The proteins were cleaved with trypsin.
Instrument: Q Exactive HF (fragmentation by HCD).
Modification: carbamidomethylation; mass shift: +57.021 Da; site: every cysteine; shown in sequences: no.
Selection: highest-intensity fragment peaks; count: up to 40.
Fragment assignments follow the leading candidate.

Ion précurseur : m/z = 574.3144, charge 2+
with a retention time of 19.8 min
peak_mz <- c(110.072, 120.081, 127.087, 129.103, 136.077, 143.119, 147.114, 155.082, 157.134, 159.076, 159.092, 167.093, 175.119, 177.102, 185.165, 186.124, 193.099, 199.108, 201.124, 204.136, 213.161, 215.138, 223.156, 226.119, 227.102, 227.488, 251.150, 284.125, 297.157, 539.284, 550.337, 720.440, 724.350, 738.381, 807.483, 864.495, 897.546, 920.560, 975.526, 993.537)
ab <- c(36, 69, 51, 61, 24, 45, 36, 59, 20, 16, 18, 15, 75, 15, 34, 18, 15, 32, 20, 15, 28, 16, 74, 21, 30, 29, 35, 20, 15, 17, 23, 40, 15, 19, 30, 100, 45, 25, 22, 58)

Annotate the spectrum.
864.495 (y8), 175.119 (y1), 155.082 (b2), 993.537 (y9), 127.087 (a2), 720.440 (y6), 136.077 (Imm-Y), 550.337 (y4), 975.526 (y9-H2O), 284.125 (b3)

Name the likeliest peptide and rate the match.
GPEGSGLLYVR
Reliability: 0.90